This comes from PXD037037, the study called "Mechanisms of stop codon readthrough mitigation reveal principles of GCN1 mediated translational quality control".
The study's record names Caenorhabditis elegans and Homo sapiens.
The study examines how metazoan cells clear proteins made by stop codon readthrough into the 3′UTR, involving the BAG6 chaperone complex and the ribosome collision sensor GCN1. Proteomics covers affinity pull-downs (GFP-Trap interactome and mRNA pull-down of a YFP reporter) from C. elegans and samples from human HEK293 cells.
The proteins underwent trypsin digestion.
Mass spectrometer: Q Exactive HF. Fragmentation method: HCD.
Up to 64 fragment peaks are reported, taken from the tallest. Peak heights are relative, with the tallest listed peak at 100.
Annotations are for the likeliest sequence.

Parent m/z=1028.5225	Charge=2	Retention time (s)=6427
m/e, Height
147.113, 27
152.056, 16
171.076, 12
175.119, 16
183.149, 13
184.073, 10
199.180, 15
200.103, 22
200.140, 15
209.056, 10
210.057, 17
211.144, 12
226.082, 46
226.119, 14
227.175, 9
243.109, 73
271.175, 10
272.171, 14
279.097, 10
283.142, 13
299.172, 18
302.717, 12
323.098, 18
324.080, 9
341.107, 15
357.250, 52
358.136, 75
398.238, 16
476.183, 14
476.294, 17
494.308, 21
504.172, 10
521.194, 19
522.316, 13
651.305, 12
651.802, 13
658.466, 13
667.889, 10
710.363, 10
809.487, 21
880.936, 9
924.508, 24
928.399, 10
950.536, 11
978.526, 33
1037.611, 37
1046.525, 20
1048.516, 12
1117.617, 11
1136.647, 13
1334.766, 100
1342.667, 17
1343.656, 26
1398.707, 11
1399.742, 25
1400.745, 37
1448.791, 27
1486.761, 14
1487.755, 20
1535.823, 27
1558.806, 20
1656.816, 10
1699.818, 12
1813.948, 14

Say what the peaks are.
m/z 147.11: y1
m/z 183.15: int PL-CO
m/z 211.14: int PL
m/z 226.08: b2-NH3
m/z 243.11: b2
m/z 279.10: int DY
m/z 341.11: b3-NH3
m/z 357.25: y3
m/z 358.14: b3
m/z 476.29: y4-H2O
m/z 494.31: y4
m/z 504.17: b4-NH3
m/z 521.19: b4
m/z 667.89: y12(2+)
m/z 809.49: y7
m/z 924.51: y8
m/z 1037.61: y9
m/z 1136.65: y10
m/z 1334.77: y12
m/z 1448.79: y13
m/z 1535.82: y14
m/z 1699.82: b15
m/z 1813.95: y16

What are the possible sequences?
NQDYSNPTVIDTTLHPLK 99%
Another precursor seems to contribute: GAAVVVASPNAPIPATDLHPR, charge 2, m/z 1027.07; its peaks: y1 175.12, b3 200.10, y2 272.17, b4 299.17, b5 398.24, y4 522.32